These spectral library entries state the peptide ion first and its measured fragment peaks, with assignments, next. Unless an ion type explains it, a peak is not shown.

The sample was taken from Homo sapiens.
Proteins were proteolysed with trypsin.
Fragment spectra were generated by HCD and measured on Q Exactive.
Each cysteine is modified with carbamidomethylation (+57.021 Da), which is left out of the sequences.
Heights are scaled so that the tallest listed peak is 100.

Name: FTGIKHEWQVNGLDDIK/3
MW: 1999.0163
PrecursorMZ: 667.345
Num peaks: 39
101.071 9 immonium Q
110.071 15 immonium H
120.081 100 immonium F
129.102 55 y_1-H2O+
130.086 19 y_1-NH3+
143.118 15 int. GI-CO
147.112 41 y_1+
159.091 26 immonium W
171.113 12 int. GI
221.128 49 a_2+
242.186 6 y_2-H2O+
249.123 22 b_2+
260.196 53 y_2+
285.155 7 int. NGL
288.134 12 b_3-H2O+
375.223 12 y_3+
401.165 9 int. GLDD
490.250 12 y_4+
500.256 10 b_8++
555.771 7 b_9-NH3++
564.284 19 b_9++
660.354 25 y_6+
727.355 12 y_12++
757.369 11 y_7-NH3+
774.397 52 y_7+
791.399 6 y_13++
813.424 18 b_7+
862.413 11 b_15-NH3++
867.944 7 y_15-NH3++
873.465 38 y_8+
876.457 17 y_15++
926.982 10 y_16++
984.498 13 y_9-NH3+
999.501 10 b_8+
1001.522 10 y_9+
1127.563 8 b_9+
1187.604 10 y_10+
1316.647 7 y_11+
1453.698 7 y_12+
Confidence: 99%

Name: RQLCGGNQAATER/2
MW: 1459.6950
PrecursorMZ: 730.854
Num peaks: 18
112.087 3 immonium R-NH3
157.108 12 y_1-H2O+
175.119 25 y_1+
388.181 5 y_3-NH3+
457.715 6 b_8++
493.234 6 b_9++
721.846 10 p-H2O++
722.339 100 p-NH3++
903.425 4 y_9+
914.428 6 b_8+
985.461 8 b_9+
1028.499 4 a_10+
1056.496 10 b_10+
1063.448 5 y_10+
1176.535 8 y_11+
1258.590 7 a_12+
1286.587 19 b_12+
1304.599 15 y_12+
Confidence: 99%

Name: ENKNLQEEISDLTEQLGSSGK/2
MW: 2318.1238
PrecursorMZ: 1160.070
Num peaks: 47
129.102 45 y_1-H2O+
204.134 14 y_2+
291.166 24 y_3+
354.177 12 b_3-H2O+
372.187 10 b_3+
378.197 21 y_4+
435.219 75 y_5+
468.219 24 b_4-H2O+
469.201 11 b_4-NH3+
486.230 24 b_4+
548.303 47 y_6+
581.302 21 b_5-H2O+
582.287 11 b_5-NH3+
599.313 26 b_5+
659.334 16 y_7-NH3+
676.361 33 y_7+
709.362 12 b_6-H2O+
710.344 11 b_6-NH3+
727.370 16 b_6+
787.391 9 y_8-H2O+
805.404 28 y_8+
838.404 12 b_7-H2O+
856.409 13 b_7+
906.451 46 y_9+
967.444 10 b_8-H2O+
985.454 13 b_8+
1019.534 52 y_10+
1038.524 28 y_19++
1080.531 9 b_9-H2O+
1081.519 9 b_9-NH3+
1095.548 12 y_20++
1098.540 21 b_9+
1134.560 31 y_11+
1151.061 86 p-H2O++
1221.593 100 y_12+
1282.586 9 b_11-H2O+
1300.597 19 b_11+
1334.678 49 y_13+
1413.681 8 b_12+
1463.720 47 y_14+
1574.752 11 y_15-H2O+
1592.762 55 y_15+
1702.811 10 y_16-H2O+
1703.800 23 y_16-NH3+
1720.821 35 y_16+
1833.906 26 y_17+
1947.952 19 y_18+
Confidence: 99%

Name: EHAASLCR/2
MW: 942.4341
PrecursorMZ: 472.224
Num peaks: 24
110.071 18 immonium H
133.043 2 immonium C(cam)
158.092 4 y_1-NH3+
175.119 13 y_1+
181.108 2 int. HA-CO
209.103 5 int. HA
239.114 6 a_2+
249.098 48 b_2-H2O+
267.108 32 b_2+
318.122 9 y_2-NH3+
320.135 14 b_3-H2O+
335.148 3 y_2+
338.145 11 b_3+
391.171 4 b_4-H2O+
407.702 16 y_7++
431.207 2 y_3-NH3+
448.233 5 y_3+
463.218 6 p-H2O++
518.238 2 y_4-NH3+
535.264 20 y_4+
606.301 50 y_5+
659.327 3 y_6-H2O+
660.314 2 y_6-NH3+
677.337 100 y_6+
Confidence: 99%